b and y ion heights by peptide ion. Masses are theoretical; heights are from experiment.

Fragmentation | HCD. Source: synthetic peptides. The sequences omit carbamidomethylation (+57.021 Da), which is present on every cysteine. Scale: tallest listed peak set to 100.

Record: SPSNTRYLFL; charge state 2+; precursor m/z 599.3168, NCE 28
[132.102,17] = y(1), [185.092,31] = b(2), [272.124,5] = b(3), [279.170,45] = y(2), [322.162,6] = b(6)(2+), [386.167,3] = b(4),
[403.693,13] = b(7)(2+), [460.235,13] = b(8)(2+), [487.215,1] = b(5), [533.769,6] = b(9)(2+), [555.801,22] = y(9)(2+), [643.316,16] = b(6),
[711.419,7] = y(5), [806.379,28] = b(7), [812.466,21] = y(6), [919.463,68] = b(8), [926.509,34] = y(7), [1013.541,100] = y(8),
[1066.532,19] = b(9), [1110.594,6] = y(9)

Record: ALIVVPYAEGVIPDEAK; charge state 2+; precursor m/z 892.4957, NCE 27
[147.113,1] = y(1), [185.128,7] = b(2), [218.150,1] = y(2), [298.213,33] = b(3), [347.193,1] = y(3), [397.281,47] = b(4),
[496.349,15] = b(5), [559.272,23] = y(5), [593.402,1] = b(6), [644.825,17] = y(12)(2+), [672.356,5] = y(6), [694.359,7] = y(13)(2+),
[771.425,1] = y(7), [827.503,1] = b(8), [828.446,6] = y(8), [956.545,1] = b(9), [957.489,4] = y(9), [1013.567,1] = b(10),
[1028.526,4] = y(10), [1112.635,2] = b(11), [1225.719,1] = b(12), [1288.642,100] = y(12), [1387.710,12] = y(13), [1486.779,5] = y(14),
[1599.863,1] = y(15)

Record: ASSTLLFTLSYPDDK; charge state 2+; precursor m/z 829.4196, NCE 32
[147.113,3] = y(1), [159.076,6] = b(2), [262.140,19] = y(2), [347.156,3] = b(4), [377.167,5] = y(3), [460.240,10] = b(5),
[474.219,100] = y(4), [573.324,3] = b(6), [637.283,24] = y(5), [720.393,1] = b(7), [724.315,29] = y(6), [837.399,14] = y(7),
[938.447,32] = y(8), [1085.515,47] = y(9), [1198.599,29] = y(10), [1311.683,7] = y(11), [1412.731,1] = y(12), [1499.763,1] = y(13)

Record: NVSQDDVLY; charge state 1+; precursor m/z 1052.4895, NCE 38
[182.081,3] = y(1), [214.119,100] = b(2), [295.165,5] = y(2), [301.151,19] = b(3), [429.209,2] = b(4), [544.236,6] = b(5),
[659.263,5] = b(6), [758.332,2] = b(7)

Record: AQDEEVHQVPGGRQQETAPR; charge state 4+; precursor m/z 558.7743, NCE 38
[172.108,1] = y(3)(2+), [175.119,4] = y(1), [200.103,9] = b(2), [272.172,4] = y(2), [315.130,2] = b(3), [343.209,2] = y(3),
[351.182,1] = y(6)(2+), [399.543,2] = y(11)(3+), [444.257,9] = y(4), [469.204,1] = b(8)(2+), [520.938,14] = y(14)(3+), [521.773,1] = y(9)(2+),
[550.284,9] = y(10)(2+), [553.961,2] = y(15)(3+), [573.299,3] = y(5), [598.810,100] = y(11)(2+), [639.989,1] = y(17)(3+), [648.344,29] = y(12)(2+),
[678.331,4] = y(18)(3+), [701.358,2] = y(6), [712.374,38] = y(13)(2+), [780.903,31] = y(14)(2+), [829.416,4] = y(7), [830.437,6] = y(15)(2+),
[894.959,3] = y(16)(2+), [937.401,1] = b(8)

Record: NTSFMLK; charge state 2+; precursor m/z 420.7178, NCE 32
[147.113,100] = y(1), [216.098,25] = b(2), [260.197,86] = y(2), [269.657,3] = y(4)(2+), [391.237,56] = y(3), [538.306,82] = y(4),
[625.338,76] = y(5), [726.385,25] = y(6)

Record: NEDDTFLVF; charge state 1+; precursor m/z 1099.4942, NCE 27
[244.093,38] = b(2), [359.120,17] = b(3), [474.147,40] = b(4), [575.194,39] = b(5), [722.263,70] = b(6), [835.347,100] = b(7),
[934.415,40] = b(8)

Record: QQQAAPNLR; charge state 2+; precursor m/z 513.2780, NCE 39
[175.119,52] = y(1), [250.153,9] = y(4)(2+), [257.124,13] = b(2), [288.203,9] = y(2), [402.246,6] = y(3), [499.299,100] = y(4),
[570.336,48] = y(5), [641.373,61] = y(6), [769.432,61] = y(7), [897.490,4] = y(8)